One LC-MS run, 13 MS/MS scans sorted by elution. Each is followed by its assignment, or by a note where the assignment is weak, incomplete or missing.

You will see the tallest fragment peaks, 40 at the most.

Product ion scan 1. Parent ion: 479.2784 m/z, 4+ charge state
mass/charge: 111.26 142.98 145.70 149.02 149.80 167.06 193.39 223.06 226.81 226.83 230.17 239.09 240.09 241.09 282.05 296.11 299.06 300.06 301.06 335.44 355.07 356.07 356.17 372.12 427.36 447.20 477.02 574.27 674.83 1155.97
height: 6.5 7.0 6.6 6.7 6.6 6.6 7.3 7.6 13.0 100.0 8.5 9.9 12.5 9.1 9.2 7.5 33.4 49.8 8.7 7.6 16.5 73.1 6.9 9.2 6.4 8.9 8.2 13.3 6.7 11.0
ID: unknown

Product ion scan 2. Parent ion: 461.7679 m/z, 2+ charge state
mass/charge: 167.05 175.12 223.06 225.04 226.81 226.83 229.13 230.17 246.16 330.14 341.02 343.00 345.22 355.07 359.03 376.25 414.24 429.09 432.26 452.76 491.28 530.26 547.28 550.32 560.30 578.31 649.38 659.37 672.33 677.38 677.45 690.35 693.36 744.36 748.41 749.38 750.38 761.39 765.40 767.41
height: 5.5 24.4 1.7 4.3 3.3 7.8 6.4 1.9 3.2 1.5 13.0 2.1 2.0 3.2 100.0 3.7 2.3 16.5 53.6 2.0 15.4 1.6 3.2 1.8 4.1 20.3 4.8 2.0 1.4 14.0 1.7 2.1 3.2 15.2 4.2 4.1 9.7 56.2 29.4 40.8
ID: not identified

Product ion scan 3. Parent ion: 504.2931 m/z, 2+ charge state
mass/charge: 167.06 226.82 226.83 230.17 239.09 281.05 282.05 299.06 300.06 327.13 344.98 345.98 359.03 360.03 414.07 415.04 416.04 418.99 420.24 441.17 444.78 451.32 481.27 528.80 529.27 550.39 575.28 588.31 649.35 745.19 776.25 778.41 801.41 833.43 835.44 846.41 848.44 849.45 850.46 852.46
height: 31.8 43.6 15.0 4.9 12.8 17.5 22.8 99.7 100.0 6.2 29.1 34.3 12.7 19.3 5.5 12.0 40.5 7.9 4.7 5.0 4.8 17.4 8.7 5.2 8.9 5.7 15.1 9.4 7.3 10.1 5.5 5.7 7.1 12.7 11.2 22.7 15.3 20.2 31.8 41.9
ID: no reliable match

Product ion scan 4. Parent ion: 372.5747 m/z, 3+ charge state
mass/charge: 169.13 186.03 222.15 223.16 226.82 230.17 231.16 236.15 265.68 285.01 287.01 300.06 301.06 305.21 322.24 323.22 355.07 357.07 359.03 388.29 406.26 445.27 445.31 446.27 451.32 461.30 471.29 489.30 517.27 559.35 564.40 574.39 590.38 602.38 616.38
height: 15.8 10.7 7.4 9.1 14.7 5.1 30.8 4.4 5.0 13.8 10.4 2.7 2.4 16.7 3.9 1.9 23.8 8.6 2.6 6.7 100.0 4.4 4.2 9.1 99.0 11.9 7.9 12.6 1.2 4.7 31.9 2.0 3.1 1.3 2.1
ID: no confident match

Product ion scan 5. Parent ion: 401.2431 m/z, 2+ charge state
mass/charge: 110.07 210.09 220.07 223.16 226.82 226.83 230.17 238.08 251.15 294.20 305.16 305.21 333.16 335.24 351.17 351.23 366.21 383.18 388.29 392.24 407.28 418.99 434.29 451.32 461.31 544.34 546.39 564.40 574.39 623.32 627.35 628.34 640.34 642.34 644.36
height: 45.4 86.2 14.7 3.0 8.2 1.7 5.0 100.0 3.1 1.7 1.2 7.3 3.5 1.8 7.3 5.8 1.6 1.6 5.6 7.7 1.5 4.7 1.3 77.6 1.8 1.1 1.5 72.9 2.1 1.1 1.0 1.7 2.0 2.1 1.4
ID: no confident match

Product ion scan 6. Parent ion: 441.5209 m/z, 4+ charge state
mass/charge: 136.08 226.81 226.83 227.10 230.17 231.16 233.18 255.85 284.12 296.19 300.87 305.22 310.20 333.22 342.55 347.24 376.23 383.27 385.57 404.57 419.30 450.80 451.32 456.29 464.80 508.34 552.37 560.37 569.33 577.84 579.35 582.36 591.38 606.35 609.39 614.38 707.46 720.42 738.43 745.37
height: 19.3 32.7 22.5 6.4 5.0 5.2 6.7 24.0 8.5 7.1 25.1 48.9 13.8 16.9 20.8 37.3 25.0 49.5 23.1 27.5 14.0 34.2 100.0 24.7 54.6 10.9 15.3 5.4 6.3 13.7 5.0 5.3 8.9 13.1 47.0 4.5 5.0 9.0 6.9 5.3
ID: not identified

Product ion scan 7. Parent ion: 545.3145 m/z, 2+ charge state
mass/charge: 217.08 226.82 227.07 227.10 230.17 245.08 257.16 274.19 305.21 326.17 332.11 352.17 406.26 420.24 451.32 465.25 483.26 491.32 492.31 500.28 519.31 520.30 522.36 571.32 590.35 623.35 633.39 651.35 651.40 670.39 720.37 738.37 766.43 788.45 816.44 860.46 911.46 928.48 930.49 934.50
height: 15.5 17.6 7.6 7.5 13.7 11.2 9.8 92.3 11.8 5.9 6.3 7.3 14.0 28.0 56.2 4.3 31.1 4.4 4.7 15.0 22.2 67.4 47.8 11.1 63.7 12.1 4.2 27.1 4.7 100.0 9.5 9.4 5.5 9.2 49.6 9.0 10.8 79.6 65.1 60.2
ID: [+304.2071]-DVAPEVR, outside chance, 35%
Identified fragments: 227.10 (int PE), 257.16 (y(2)-NH3), 274.19 (y(2)), 305.21 (tag ion), 326.17 (int PEV), 420.24 (b(1)), 483.26 (y(4)-NH3), 491.32 (a(2)), 500.28 (y(4)), 519.31 (b(2)), 571.32 (y(5)), 590.35 (b(3)), 670.39 (y(6)), 788.45 (a(5)), 816.44 (b(5))
Probable second peptide in the scan: [+304.2071]-TNMSEDEAK[+304.2071] (3+), giving 451.32 (y(1)), 520.30 (b(2)), 522.36 (y(2)), 651.35 (b(3)), 651.40 (y(3)), 738.37 (b(4)), 766.43 (y(4))

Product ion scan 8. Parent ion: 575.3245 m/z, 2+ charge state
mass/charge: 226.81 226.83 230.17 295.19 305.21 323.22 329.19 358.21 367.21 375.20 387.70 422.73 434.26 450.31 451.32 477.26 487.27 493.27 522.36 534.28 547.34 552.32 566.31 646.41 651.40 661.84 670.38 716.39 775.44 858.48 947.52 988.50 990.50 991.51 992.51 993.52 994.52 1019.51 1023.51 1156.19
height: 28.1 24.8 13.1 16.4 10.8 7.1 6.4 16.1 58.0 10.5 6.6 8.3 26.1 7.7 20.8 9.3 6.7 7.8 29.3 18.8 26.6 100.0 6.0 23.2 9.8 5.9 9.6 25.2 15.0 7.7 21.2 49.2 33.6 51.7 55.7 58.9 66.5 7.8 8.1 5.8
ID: no reliable match

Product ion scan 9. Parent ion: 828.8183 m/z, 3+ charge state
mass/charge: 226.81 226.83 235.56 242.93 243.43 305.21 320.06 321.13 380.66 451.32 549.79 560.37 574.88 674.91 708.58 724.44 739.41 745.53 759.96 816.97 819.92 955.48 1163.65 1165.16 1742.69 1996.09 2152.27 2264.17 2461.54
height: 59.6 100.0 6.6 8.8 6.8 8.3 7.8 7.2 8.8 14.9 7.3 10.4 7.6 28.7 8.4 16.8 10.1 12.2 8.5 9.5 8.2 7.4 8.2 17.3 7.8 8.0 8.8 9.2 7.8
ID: [+304.2071]-AK[+304.2071]PLTNDVANLC[+57.0215]QK[+304.2071], secure, 98%
Precursor mass error: -0.8 ppm | Bonds covered: 7 of 13 | Species: Bdellovibrio bacteriovorus
Identified fragments: 305.21 (tag ion), 451.32 (y(1)), 560.37 (b(5) 2+), 674.91 (b(7) 2+), 724.44 (b(8) 2+), 739.41 (y(3)), 759.96 (b(9) 2+), 816.97 (b(10) 2+)

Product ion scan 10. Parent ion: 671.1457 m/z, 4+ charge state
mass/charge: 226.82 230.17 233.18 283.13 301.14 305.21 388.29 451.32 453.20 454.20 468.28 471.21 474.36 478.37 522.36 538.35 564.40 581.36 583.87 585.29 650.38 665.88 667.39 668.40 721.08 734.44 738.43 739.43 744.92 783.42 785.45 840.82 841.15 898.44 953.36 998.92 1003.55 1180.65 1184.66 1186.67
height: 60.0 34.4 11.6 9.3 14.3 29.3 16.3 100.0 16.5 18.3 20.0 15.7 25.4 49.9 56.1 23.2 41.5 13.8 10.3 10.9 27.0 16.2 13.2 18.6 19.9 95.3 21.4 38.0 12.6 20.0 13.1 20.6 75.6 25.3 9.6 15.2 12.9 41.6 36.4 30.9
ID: no peptide assigned

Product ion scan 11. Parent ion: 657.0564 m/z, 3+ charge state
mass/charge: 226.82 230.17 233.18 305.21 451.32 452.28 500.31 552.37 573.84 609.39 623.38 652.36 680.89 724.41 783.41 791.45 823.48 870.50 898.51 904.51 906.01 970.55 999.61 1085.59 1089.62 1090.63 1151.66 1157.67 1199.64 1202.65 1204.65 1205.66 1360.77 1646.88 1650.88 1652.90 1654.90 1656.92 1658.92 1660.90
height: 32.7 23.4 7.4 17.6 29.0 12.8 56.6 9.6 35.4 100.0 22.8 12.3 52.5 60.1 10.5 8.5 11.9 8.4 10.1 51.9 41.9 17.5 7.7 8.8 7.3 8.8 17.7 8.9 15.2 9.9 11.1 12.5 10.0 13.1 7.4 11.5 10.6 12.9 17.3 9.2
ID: unknown

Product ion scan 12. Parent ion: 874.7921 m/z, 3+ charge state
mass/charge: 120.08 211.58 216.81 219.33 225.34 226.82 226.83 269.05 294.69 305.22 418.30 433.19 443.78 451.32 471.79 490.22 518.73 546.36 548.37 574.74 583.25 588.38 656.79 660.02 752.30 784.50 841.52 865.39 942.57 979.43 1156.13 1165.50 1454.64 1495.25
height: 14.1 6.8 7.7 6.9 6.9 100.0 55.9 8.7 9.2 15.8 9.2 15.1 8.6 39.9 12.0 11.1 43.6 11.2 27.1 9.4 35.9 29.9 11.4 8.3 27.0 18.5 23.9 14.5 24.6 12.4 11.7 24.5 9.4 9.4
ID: not identified

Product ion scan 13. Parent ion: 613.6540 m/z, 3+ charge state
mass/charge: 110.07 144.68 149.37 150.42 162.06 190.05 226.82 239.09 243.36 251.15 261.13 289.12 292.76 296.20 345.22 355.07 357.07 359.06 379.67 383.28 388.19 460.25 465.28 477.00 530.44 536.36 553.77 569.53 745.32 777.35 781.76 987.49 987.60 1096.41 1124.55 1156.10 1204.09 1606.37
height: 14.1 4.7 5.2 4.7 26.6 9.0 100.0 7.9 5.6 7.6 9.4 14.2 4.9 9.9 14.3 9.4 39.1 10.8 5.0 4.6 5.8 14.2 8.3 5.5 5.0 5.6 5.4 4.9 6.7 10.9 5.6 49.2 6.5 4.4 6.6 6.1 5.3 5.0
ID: unknown

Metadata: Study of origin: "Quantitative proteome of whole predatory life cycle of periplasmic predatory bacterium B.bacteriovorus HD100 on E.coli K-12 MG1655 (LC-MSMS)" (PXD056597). The origin of the sample is Bdellovibrio bacteriovorus HD100. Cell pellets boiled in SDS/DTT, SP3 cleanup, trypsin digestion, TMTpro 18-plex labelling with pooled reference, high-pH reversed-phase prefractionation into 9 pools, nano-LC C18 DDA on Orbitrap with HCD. Sample conditions: strain: HD100 and K-12 MG1655; material: cell pellet; genotype: wild type; medium: Ca/HEPES buffer. The digestion used trypsin. These spectra were measured on Orbitrap Fusion Lumos.